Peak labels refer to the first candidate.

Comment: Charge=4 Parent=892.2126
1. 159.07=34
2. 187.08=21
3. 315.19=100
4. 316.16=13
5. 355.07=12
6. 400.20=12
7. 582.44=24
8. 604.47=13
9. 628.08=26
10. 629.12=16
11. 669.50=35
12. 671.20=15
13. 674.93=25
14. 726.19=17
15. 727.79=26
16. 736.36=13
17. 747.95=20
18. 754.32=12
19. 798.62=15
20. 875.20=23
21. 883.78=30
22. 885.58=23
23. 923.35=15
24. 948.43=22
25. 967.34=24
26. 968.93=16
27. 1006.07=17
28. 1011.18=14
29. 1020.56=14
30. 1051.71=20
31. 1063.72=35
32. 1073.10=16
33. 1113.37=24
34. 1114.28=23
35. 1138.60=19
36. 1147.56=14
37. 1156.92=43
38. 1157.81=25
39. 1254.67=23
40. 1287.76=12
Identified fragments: 315.19: y3 +PAK | 582.44: y6 +PAV | 669.50: y7 +S | 1254.67: y12 | 187.08: b2 +SV | 1113.37: b23^2 | 1156.92: b24^2 +S | 1051.71: b32^3 | 400.20: b5-H2O | 628.08: y12^2 or b20^3 | 159.07: immonium W
Top hit: SVSGSPEPAAKKPPAPPSPVQSQSPSTNWSPAVPAK - 0.90
Mods: none
Elemental formula: C158H249N43O51
Explained intensity: 40%
Backbone bonds with an ion: 7 of 35
Protein match: Serine/arginine repetitive matrix protein 1 (Srrm1, Q52KI8)
Protein positions: 793-828
Taxon: Mus musculus

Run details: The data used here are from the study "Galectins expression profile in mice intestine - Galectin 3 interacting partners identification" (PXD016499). Material from Mus musculus was analysed. Recorded for this sample: strain: C57BL/6; material: jejunum enterocytes. Protease for the digest: trypsin. Method used for fragmentation: HCD. Fragments were measured at unit resolution, so match them within 0.5 m/z.